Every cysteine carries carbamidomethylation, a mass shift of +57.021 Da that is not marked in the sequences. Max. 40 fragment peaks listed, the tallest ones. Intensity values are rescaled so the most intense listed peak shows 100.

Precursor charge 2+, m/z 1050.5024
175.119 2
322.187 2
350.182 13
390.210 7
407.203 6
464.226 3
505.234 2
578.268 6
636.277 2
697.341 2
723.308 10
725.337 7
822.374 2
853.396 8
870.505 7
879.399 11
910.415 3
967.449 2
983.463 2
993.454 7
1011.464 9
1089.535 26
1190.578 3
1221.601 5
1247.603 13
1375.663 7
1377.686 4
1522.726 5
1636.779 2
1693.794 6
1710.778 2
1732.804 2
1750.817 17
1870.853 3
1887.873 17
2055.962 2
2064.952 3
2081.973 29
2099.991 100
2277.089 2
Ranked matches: {"[Formyl]-AIHGGNFQGTPIGVSMDNTR": "85%", "none of these": "15%"}
Mods: formylation on the N-terminus
Chemical formula: C88H138N28O30S
Backbone bonds with an ion: 16 of 19
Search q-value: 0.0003
Assignments: y1 at 175.12 | a3 at 322.19 | b3 at 350.18 | y3 at 390.21 | b4 at 407.20 | b5 at 464.23 | y4 at 505.23 | b6 at 578.27 | y5 at 636.28 | a7 at 697.34 | y6 at 723.31 | b7 at 725.34 | y7 at 822.37 | b8 at 853.40 | y8 at 879.40 | b9 at 910.42 | a10 at 983.46 | b10-18 at 993.45 | b10 at 1011.46 | y10 at 1089.54 | y11 at 1190.58 | b12 at 1221.60 | y12 at 1247.60 | y13 at 1375.66 | b14 at 1377.69 | y14 at 1522.73 | y15 at 1636.78 | y16 at 1693.79 | b17 at 1710.78 | y17-18 at 1732.80 | y17 at 1750.82 | y18-17 at 1870.85 | y18 at 1887.87 | parent at 2099.99

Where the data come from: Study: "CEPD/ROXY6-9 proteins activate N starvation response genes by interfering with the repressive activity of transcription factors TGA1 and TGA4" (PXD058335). The material is from Arabidopsis thaliana. Sample details: strain: Col-0; material: root; treatment: biotin 150 µM, 1 h; extract: streptavidin pull-down of biotinylated proteins. Digested with trypsin. Instrument = Q Exactive HF. The peak lists were processed by MaxQuant, which moves fragments of known charge to their 1+ m/z.